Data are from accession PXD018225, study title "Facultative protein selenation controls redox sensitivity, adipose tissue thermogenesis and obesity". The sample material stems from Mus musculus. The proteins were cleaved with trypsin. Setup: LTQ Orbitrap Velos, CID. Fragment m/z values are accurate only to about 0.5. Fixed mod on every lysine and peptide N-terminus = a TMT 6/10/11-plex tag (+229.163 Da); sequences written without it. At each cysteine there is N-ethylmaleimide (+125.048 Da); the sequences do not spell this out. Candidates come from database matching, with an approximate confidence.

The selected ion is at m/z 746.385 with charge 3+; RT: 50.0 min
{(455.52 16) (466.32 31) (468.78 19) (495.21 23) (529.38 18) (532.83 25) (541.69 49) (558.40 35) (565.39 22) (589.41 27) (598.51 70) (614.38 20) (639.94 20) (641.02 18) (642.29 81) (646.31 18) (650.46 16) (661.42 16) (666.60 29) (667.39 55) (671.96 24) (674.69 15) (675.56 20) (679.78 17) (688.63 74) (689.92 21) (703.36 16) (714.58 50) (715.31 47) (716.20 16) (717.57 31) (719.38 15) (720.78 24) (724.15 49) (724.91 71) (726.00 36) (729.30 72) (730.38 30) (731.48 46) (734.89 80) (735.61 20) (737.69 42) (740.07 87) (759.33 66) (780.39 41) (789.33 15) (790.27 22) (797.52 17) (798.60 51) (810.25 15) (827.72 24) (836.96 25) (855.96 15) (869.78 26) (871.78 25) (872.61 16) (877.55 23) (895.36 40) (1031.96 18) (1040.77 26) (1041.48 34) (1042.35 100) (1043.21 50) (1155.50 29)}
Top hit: AGHFPNTQLFDNTVGAYR
Probability correct: 99%
Could also be: none close
Modifications: only the fixed ones
Formula: C98[13C]4H150N27[15N]O29
Backbone bonds with an ion: 9 of 17
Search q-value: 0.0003
Species: Mus musculus
Stretches of unproven order: A1-H3, P5-Q8, N12-T13, G15-Y17
Peaks accounted for:
466.32,y4
565.39,y5
780.39,y7
895.36,y8
1042.35,y9
1155.50,y10
798.60,y14++
871.78,y15++
495.21,b3
541.69,b8++
598.51,b9++
671.96,b10++
729.30,b11++
836.96,b13++
1031.96,b17++
589.41,b9-H2O++
877.55,b14-H2O++
642.29,b4 or y11++
1043.21,y9 isotope